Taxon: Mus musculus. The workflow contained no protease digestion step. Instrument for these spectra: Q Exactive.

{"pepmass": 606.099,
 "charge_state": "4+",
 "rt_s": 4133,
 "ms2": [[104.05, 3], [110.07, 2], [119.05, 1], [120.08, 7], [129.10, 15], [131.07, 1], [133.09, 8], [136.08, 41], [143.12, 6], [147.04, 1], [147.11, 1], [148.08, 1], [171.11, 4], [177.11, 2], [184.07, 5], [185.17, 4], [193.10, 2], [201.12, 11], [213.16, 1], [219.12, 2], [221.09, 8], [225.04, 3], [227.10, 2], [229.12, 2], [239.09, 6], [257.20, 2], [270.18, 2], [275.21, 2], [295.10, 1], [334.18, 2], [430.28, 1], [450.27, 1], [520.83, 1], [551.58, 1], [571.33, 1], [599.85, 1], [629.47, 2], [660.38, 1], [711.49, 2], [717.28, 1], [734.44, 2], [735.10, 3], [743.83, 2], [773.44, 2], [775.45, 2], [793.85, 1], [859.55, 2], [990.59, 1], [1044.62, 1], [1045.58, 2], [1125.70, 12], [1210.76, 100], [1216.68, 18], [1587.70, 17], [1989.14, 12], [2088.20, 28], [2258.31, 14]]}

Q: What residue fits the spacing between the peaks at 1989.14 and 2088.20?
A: Spacing 99.06 -> valine (V), residue mass 99.07.

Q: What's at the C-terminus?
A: Lysine [K].

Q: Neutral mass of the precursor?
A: The calculation (m/z − 1.00728) × 4 returns 2420.367 Da.

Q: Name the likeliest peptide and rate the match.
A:
1. YGIVADLFKVVPEMTEILKKK (prob. 0.99)

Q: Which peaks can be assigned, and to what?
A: 104.05: immonium M; 120.08: immonium F; 129.10: y1-H2O; 136.08: immonium Y; 147.11: y1; 193.10: a2; 221.09: b2; 257.20: y2-H2O; 270.18: internal GIV; 275.21: y2; 334.18: b3; 430.28: y7 2+; 599.85: y10-H2O 2+; 629.47: y5; 734.44: y19 3+; 859.55: y7; 990.59: y8; 1044.62: y18 2+; 1216.68: y10; 1989.14: y17; 2088.20: y18; 2258.31: y20

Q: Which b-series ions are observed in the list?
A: b2 and b3.

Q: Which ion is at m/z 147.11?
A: What appears at m/z 147.11 is y1, namely the last residue (K), charge 1+.

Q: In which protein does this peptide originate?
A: Electron transfer flavoprotein subunit alpha, mitochondrial (Etfa, Q99LC5), residues 313 to 333.

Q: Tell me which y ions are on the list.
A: y1, y2, y5, y7, y8, y10, y17, y18, y19 and y20.